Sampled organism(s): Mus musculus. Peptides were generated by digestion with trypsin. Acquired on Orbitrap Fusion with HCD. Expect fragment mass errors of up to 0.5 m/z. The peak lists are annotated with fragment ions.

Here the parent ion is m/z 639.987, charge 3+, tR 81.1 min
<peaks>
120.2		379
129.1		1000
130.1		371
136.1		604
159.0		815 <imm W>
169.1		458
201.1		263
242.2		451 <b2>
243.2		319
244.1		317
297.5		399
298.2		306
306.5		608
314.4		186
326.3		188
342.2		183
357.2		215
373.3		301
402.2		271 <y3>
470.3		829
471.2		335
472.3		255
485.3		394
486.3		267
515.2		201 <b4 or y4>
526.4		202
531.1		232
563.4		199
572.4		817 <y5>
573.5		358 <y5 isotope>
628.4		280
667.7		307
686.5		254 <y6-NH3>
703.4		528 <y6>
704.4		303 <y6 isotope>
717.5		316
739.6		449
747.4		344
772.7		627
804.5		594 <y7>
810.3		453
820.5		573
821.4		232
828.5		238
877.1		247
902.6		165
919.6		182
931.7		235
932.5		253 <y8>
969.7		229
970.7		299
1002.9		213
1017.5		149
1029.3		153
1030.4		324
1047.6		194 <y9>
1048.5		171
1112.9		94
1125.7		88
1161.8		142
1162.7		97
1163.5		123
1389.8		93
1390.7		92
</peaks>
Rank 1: LQSWENLDQTMGLNLR
Confidence: 99%
Calculated monoisotopic mass: 1916.9414 Da
Intensity explained: 24%
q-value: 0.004
Protein match: Mitotic spindle assembly checkpoint protein MAD1 (Mad1l1, Q9WTX8)
Measured neutral mass: 1916.939 Da